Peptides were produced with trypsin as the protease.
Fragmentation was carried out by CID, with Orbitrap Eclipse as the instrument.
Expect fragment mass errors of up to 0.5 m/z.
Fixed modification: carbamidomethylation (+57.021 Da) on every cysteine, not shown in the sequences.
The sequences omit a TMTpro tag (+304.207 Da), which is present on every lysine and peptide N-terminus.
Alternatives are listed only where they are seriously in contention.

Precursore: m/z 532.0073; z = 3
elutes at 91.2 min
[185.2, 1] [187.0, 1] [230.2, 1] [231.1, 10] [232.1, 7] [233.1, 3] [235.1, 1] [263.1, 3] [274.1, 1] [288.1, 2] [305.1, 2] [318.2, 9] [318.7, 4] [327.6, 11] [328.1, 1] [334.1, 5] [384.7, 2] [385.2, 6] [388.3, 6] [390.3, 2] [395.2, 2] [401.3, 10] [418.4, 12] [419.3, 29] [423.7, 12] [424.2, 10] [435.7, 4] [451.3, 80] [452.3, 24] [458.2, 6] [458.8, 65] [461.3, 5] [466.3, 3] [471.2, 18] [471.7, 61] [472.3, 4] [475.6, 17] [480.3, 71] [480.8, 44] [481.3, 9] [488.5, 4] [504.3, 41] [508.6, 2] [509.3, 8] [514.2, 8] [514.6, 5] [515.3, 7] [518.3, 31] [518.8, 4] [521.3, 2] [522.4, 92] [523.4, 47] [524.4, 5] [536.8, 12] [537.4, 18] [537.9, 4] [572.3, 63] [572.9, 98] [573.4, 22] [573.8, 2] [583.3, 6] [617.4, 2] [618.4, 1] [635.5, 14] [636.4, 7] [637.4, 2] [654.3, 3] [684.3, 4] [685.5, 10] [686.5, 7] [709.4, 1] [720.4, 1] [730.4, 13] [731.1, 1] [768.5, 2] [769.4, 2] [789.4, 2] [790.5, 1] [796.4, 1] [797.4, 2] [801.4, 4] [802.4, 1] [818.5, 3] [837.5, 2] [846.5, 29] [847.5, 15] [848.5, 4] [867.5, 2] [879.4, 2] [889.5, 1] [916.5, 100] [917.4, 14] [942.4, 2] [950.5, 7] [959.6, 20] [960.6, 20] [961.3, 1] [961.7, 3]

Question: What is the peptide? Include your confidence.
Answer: EILEGLIAK - 0.99

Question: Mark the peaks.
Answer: y3++ at 318.2; b5++ at 423.7; y1 at 451.3; y1 M+1 at 452.3; b6++ at 480.3; y2-H2O at 504.3; y2 at 522.4; b7++ at 536.8; b8++ at 572.3; y3 at 635.5; y3 M+1 at 636.4; b4 at 789.4; b5 at 846.5; b5 M+1 at 847.5; b6 at 959.6

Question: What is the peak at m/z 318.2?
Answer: m/z 318.2 = y3++; the last 3 residues (IAK), charge 2+.